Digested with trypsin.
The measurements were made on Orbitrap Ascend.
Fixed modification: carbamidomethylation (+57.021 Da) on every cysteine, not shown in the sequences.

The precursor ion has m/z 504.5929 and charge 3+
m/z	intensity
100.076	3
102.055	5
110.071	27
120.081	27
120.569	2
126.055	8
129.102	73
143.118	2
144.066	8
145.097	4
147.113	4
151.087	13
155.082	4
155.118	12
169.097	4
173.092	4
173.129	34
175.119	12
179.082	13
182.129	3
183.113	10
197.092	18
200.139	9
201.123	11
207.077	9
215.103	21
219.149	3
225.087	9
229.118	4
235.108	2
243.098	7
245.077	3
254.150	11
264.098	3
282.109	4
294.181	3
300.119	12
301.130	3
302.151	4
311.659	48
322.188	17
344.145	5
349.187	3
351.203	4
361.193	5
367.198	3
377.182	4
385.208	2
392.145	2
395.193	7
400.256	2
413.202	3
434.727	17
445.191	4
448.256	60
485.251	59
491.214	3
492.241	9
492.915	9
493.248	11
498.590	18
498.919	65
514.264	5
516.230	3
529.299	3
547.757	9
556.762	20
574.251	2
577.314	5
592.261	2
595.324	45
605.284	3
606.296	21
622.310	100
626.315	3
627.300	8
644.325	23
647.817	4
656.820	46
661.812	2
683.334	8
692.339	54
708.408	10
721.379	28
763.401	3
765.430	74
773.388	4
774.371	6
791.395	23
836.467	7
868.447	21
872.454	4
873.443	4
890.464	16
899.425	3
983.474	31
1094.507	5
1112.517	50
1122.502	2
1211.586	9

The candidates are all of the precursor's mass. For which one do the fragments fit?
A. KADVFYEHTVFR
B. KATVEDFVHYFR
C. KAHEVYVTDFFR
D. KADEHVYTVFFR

KATVEDFVHYFR, labeled B.

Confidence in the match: 0.99
Peak labels:
imm(E): 102.055
imm(H): 110.071
imm(F): 120.081
AT-CO internal: 145.097
AT-H2O internal: 155.082
AT internal: 173.092
TV-CO internal: 173.129
y1: 175.119
b2-H2O: 182.129
b2-NH3: 183.113
b2: 200.139
TV internal: 201.123
VE internal: 229.118
ED internal: 245.077
HY internal: 301.130
y4 2+: 311.659
y2: 322.188
VED internal: 344.145
y5 2+: 361.193
EDF internal: 392.145
b4: 400.256
y6 2+: 434.727
TVED internal: 445.191
y3: 485.251
VEDF internal: 491.214
y7 2+: 492.241
prec-H2O 3+: 498.590
prec-NH3 3+: 498.919
b9 2+: 514.264
b5: 529.299
y8-H2O 2+: 547.757
y8 2+: 556.762
y4-NH3: 605.284
y9 2+: 606.296
y4: 622.310
b6-H2O: 626.315
b6-NH3: 627.300
b6: 644.325
y10-H2O 2+: 647.817
y10 2+: 656.820
y11-H2O 2+: 683.334
y11 2+: 692.339
y5: 721.379
a7: 763.401
b7-H2O: 773.388
b7-NH3: 774.371
b7: 791.395
y6: 868.447
b8-H2O: 872.454
b8-NH3: 873.443
b8: 890.464
y7: 983.474
y8-H2O: 1094.507
y8: 1112.517
y9: 1211.586